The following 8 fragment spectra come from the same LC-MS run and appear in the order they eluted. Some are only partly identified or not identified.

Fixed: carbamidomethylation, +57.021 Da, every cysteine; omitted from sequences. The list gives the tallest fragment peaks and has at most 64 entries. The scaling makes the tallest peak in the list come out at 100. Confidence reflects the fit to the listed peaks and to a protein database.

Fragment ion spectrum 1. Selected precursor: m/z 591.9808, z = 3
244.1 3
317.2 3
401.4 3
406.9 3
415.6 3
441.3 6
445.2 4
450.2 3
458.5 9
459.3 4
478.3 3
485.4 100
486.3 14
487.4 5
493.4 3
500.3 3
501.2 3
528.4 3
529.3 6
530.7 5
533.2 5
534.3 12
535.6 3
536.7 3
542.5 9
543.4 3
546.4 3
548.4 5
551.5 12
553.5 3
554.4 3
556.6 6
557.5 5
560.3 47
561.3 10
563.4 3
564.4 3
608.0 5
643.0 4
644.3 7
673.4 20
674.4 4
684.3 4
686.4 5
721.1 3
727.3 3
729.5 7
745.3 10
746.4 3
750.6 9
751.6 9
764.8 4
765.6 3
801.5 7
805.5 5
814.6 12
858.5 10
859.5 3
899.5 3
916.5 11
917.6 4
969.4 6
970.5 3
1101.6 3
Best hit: SKLEADTIDQLN[+0.9840]QAVK [strong]; else SKLEADTIDQLNQ[+0.9840]AVK [very weak]
Formula: C75H128N20O29
Order not shown by the fragments: S1-A5, A14-V15
Fragment annotation, taking the likeliest candidate:
317.2  y3
445.2  y4
560.3  y5
673.4  y6
801.5  y7
916.5  y8
529.3  b5
644.3  b6
745.3  b7
858.5  b8
1101.6  b10
551.5  b10^2
608.0  b11^2
729.5  b13^2
814.6  b15^2
542.5  b10-18^2
458.5  b4 or y8^2
561.3  y5+i
674.4  y6+i
746.4  b7+i
859.5  b8+i
917.6  y8+i

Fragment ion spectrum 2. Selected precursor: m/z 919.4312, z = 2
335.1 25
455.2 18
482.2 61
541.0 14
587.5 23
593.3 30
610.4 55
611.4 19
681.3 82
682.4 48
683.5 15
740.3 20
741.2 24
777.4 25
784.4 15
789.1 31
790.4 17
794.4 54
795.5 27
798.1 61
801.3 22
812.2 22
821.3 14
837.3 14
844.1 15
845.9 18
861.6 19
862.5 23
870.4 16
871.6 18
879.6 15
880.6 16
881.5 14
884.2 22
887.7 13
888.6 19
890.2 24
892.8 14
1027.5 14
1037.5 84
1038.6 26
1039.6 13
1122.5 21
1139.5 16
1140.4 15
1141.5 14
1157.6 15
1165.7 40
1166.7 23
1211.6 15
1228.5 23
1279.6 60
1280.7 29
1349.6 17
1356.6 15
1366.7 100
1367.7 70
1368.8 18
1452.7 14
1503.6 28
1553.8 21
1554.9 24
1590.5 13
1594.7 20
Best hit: DQN[+0.9840]LSNQDQLAQFSTK [moderate]; else DQ[+0.9840]NLSNQDQLAQFSTK [very weak]; else DQNLSN[+0.9840]QDQLAQFSTK [very weak]
Fragment annotation, taking the likeliest candidate:
335.1  y3
482.2  y4
610.4  y5
681.3  y6
794.4  y7
1037.5  y9
1165.7  y10
1279.6  y11
1366.7  y12
740.3  y13^2
1594.7  y14
798.1  y14^2
801.3  b7
1228.5  b11
1356.6  b12
1503.6  b13
1590.5  b14
593.3  y5-17
777.4  y7-17
1349.6  y12-17
789.1  y14-18^2
455.2  b4-17
784.4  b7-17
1139.5  b10-18
1211.6  b11-17
611.4  y5+i
682.4  y6+i
795.5  y7+i
1038.6  y9+i
1166.7  y10+i
1280.7  y11+i
1367.7  y12+i

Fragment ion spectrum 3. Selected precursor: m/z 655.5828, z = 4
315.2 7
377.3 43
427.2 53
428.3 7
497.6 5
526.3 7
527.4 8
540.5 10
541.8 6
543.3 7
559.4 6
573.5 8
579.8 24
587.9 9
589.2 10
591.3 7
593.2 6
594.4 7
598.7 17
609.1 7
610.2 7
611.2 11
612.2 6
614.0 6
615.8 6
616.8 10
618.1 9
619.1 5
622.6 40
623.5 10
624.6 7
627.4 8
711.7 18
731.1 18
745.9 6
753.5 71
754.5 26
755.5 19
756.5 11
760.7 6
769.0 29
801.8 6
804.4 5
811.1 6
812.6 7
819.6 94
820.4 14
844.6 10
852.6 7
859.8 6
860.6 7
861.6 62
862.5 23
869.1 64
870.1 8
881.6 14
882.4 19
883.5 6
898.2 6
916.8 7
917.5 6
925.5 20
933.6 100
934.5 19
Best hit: KNTVDFRPNYDASEVEPEVLPAK isolated at M+1 [moderate]; else KN[+0.9840]TVDFRPNYDASEVEPEVLPAK [very weak]
Fragment annotation, taking the likeliest candidate:
315.2  y3
527.4  y5
753.5  y7
377.3  y7^2
882.4  y8
861.6  b7
711.7  b12^2
819.6  b14^2
869.1  b15^2
933.6  b16^2
622.6  b16^3
769.0  b20^3
844.6  b7-17
754.5  y7+i
862.5  b7+i
883.5  y8+i

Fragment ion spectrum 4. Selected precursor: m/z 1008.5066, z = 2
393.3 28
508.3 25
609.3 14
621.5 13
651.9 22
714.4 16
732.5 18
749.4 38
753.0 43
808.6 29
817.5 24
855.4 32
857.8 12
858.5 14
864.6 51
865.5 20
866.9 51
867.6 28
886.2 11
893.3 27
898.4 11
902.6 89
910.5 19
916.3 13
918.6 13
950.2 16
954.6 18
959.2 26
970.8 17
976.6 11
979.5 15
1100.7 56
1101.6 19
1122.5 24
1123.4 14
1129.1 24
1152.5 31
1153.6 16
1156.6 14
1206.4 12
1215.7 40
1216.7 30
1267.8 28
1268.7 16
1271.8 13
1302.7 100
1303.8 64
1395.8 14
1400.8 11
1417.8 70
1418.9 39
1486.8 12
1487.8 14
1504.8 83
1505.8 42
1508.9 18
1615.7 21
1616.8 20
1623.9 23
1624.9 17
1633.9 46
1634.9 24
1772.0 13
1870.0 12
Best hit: VLAVESN[+0.9840]SDVHDQIDFVK [very strong]
Formula: C88H138N22O32
Order not shown by the fragments: V10-H11
Fragment annotation:
393.3  y3
508.3  y4
621.5  y5
749.4  y6
864.6  y7
1100.7  y9
1215.7  y10
1302.7  y11
651.9  y11^2
1417.8  y12
1504.8  y13
753.0  y13^2
1633.9  y14
817.5  y14^2
866.9  y15^2
902.6  y16^2
959.2  y17^2
714.4  b7
1267.8  b12
1395.8  b13
1508.9  b14
1623.9  b15
886.2  b16^2
1870.0  b17
732.5  y6-17
1400.8  y12-17
1486.8  y13-18
1487.8  y13-17
808.6  y14-18^2
950.2  y17-18^2
898.4  b9-18
865.5  y7+i
1101.6  y9+i
1216.7  y10+i
1268.7  b12+i
1303.8  y11+i
1418.9  y12+i
1505.8  y13+i
1624.9  b15+i
1634.9  y14+i

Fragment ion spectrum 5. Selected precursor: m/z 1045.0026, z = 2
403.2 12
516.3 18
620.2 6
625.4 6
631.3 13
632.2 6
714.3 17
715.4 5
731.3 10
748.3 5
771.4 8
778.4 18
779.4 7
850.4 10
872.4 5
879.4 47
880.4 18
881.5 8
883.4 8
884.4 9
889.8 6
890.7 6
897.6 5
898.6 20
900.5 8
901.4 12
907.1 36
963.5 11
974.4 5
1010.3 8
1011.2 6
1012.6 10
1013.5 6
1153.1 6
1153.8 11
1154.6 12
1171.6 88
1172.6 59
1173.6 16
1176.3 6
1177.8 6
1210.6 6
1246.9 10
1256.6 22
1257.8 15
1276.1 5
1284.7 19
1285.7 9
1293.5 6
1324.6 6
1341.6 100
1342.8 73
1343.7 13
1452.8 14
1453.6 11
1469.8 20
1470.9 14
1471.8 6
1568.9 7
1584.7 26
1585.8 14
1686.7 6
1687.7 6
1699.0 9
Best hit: YINNN[+0.9840]QGIEYTFDIANAK [moderate]; else YINN[+0.9840]NQGIEYTFDIANAK [very weak]; else YIN[+0.9840]NNQGIEYTFDIANAK [very weak]; else YINNNQ[+0.9840]GIEYTFDIANAK [very weak]
Fragment annotation, taking the likeliest candidate:
403.2  y4
516.3  y5
631.3  y6
778.4  y7
879.4  y8
1171.6  y10
1284.7  y11
1341.6  y12
1469.8  y13
1584.7  y14
1699.0  y15
907.1  y16^2
963.5  y17^2
620.2  b5
748.3  b6
1210.6  b10
1686.7  b14
1324.6  y12-17
731.3  b6-17
900.5  b8-18
901.4  b8-17
1293.5  b11-18
632.2  y6+i
779.4  y7+i
880.4  y8+i
1172.6  y10+i
1285.7  y11+i
1342.8  y12+i
1470.9  y13+i
1585.8  y14+i
1687.7  b14+i

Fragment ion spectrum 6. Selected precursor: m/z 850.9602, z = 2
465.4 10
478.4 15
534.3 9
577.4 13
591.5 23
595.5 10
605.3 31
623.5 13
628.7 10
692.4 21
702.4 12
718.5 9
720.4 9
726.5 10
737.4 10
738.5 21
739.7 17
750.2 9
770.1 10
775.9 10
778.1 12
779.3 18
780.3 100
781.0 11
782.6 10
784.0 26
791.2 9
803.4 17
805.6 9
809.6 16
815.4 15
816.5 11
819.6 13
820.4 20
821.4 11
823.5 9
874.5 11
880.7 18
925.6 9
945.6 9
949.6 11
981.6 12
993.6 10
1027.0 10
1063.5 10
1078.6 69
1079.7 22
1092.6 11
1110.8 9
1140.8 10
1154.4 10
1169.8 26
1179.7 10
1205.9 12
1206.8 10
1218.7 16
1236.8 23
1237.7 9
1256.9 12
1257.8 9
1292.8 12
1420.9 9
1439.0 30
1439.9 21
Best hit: GFLFGTPTAAFLSKPF [very strong]
Formula: C85H121N17O20
Order not shown by the fragments: G1-F4, S13-K14, P15-F16
Fragment annotation:
478.4  y4
591.5  y5
738.5  y6
809.6  y7
880.7  y8
981.6  y9
1078.6  y10
1179.7  y11
1236.8  y12
465.4  b4
623.5  b6
720.4  b7
1110.8  b11
1439.0  b14
605.3  b6-18
702.4  b7-18
874.5  b9-18
945.6  b10-18
1092.6  b11-18
1292.8  b13-18
1420.9  b14-18
595.5  a6
692.4  a7 or y13^2
1079.7  y10+i
1237.7  y12+i
1439.9  b14+i

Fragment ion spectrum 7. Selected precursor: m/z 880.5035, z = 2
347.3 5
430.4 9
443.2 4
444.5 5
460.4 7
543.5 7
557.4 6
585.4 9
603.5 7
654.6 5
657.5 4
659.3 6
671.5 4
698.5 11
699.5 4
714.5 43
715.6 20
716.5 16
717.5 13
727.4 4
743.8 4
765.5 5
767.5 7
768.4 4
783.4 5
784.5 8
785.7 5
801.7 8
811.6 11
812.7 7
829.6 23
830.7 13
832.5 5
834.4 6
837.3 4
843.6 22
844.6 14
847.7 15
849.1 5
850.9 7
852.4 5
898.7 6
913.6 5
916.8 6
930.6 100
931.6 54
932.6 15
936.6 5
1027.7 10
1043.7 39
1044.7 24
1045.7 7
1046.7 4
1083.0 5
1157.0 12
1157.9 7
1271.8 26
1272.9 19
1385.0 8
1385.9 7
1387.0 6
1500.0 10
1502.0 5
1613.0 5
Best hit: GLGFIDLISEGNLGIIK isolated at M+1 [very strong]
Formula: C81H135N19O24
Order not shown by the fragments: G1-F4, G14-I15
Fragment annotation:
430.4  y4
543.5  y5
657.5  y6
714.5  y7
843.6  y8
930.6  y9
1043.7  y10
1157.0  y11
1271.8  y12
1385.0  y13
603.5  b6
716.5  b7
829.6  b8
916.8  b9
1500.0  b15
1613.0  b16
913.6  y9-17
585.4  b6-18
698.5  b7-18
811.6  b8-18
898.7  b9-18
1027.7  b10-18
347.3  a4
460.4  a5
715.6  y7+i
812.7  b8-18+i
830.7  b8+i
844.6  y8+i
931.6  y9+i
1044.7  y10+i
1157.9  y11+i
1272.9  y12+i
1385.9  y13+i

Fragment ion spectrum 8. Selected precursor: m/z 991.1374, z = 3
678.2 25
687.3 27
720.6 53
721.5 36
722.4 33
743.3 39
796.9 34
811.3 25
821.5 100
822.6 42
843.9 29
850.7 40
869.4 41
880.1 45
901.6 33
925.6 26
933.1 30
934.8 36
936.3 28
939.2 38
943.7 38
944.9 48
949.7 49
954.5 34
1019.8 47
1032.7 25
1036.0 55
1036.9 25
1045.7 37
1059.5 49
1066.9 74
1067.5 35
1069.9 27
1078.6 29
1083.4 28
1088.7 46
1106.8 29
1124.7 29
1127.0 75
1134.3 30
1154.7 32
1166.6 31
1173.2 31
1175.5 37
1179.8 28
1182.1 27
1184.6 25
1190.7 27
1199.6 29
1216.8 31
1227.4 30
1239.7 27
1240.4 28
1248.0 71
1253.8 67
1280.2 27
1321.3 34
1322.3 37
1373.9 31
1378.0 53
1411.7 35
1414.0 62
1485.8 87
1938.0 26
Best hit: YTNN[+0.9840]EFVDNELAGSYFATLTNQFLAK [weak]; else YTN[+0.9840]NEFVDNELAGSYFATLTNQFLAK [weak]; else YTNNEFVDN[+0.9840]ELAGSYFATLTNQFLAK [very weak]
Fragment annotation, taking the likeliest candidate:
720.6  y6
821.5  y7
934.8  y8
1106.8  y10
1253.8  y11
1175.5  y21^2
1239.7  y22^2
869.4  b7
1227.4  b10
1411.7  b12
1019.8  b18^2
1248.0  b22^2
1321.3  b23^2
1378.0  b24^2
1199.6  a10
822.6  y7+i

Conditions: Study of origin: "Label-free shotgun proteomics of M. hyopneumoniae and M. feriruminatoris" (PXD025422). The study covers Mesomycoplasma hyopneumoniae 232 and Mycoplasma feriruminatoris. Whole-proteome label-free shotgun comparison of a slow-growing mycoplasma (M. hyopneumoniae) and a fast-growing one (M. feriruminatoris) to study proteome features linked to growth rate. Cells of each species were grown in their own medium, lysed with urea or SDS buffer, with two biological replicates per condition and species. Washed cell pellets lysed in urea or SDS (FASP) buffer, reduced, alkylated, digested with Lys-C then trypsin, C18 desalted; nanoLC C18 120 min gradient on LTQ-Orbitrap Velos Pro, positive DDA top-20 CID. Sample conditions: strain: 232; material: cells; medium: Hayflick medium without glucose with 0.5% sodium pyruvate; time: 48 h growth. The protease here was trypsin. Fragmentation by CID; spectra measured on LTQ Orbitrap Velos. Fragments were measured at unit resolution, so match them within 0.5 m/z.